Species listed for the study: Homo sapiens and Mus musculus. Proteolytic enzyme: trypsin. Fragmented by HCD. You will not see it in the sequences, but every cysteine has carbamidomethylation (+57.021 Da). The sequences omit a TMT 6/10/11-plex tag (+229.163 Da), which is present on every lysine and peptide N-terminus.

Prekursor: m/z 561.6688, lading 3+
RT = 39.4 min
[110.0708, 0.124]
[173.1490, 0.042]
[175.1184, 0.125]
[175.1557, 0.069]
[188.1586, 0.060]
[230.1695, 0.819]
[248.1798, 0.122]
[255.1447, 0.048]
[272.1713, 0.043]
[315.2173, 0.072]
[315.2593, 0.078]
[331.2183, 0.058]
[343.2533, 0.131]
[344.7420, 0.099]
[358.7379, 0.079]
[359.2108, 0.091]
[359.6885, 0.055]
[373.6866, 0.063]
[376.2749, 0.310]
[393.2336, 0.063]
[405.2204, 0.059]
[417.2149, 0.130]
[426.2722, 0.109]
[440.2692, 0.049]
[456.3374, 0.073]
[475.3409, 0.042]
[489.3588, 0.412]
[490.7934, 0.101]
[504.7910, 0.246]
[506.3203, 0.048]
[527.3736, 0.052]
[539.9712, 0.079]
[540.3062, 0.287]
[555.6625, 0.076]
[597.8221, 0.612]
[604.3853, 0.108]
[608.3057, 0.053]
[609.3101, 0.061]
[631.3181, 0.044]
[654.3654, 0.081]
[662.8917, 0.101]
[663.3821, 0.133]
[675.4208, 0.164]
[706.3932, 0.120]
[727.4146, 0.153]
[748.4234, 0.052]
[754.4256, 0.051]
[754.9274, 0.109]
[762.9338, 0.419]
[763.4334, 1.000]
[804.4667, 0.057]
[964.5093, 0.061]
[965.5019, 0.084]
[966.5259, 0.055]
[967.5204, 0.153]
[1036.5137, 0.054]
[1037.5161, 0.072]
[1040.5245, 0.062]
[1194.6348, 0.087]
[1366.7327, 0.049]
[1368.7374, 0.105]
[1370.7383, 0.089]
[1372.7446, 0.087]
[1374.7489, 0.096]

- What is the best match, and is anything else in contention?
  EKYEADLK
ID confidence: confident

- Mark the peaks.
    230.1695 intact tag
  331.2183 a1
  358.7379 b2^2+
  359.2108 b1
  376.2749 y1
  440.2692 b3^2+
  489.3588 y2
  504.7910 b4^2+
  540.3062 b5^2+
  555.6625 precursor-18^3+
  597.8221 b6^2+
  604.3853 y3
  654.3654 b7^2+
  662.8917 y7^2+
  675.4208 y4
  804.4667 y5
  967.5204 y6
  1194.6348 b6

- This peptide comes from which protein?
  CCR4-NOT transcription complex subunit 3 (CNOT3, O75175, Homo sapiens), residues 42 to 49 (shared; other genes: 1).

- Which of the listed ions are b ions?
  b1, b2, b3, b4, b5, b6 and b7.

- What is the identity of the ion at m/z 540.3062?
  For m/z 540.3062, the assignment is b5^2+: the first 5 residues (EKYEA), charge 2+.

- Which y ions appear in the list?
  y1, y2, y3, y4, y5, y6 and y7.